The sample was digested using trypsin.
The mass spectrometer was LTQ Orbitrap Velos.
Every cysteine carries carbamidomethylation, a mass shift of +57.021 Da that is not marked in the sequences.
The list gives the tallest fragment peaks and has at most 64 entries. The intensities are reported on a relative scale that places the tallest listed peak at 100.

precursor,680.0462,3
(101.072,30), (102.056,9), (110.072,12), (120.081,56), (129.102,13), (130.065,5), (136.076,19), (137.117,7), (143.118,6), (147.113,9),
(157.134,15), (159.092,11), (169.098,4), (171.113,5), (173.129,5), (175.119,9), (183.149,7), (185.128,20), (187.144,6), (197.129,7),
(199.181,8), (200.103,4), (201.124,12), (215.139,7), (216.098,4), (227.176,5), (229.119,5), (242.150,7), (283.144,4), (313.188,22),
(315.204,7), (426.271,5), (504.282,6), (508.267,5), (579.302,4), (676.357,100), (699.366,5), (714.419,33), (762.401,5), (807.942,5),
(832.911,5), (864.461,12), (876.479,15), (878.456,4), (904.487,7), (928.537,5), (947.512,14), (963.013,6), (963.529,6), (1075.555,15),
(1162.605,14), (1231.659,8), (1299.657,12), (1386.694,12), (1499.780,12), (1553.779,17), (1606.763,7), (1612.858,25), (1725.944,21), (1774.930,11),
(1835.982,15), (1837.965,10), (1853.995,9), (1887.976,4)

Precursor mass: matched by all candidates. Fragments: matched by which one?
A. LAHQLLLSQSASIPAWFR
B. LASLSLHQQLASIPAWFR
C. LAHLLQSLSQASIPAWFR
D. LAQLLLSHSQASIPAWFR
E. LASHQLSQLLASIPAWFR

Option D, LAQLLLSHSQASIPAWFR.

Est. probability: 99%
Identified fragments:
y5: 676.357
imm. F: 120.081
imm. Q: 101.072
y14: 1612.858
b3: 313.188
y15: 1725.944
b2: 185.128
y16-H2O: 1835.982
a2: 157.134
y9: 1075.555
y7: 876.479
y8: 947.512
y10: 1162.605
y11: 1299.657
y13: 1499.780
imm. H: 110.072
int LS: 201.124
y12: 1386.694
imm. W: 159.092
y1: 175.119
y16: 1853.995
int LL-CO: 199.181
int QL: 242.150
y17++: 963.013
y3: 508.267
int LS-CO: 173.129
int LL: 227.176
b4: 426.271
int AQ: 200.103
y4: 579.302
int PA: 169.098
int SQ: 216.098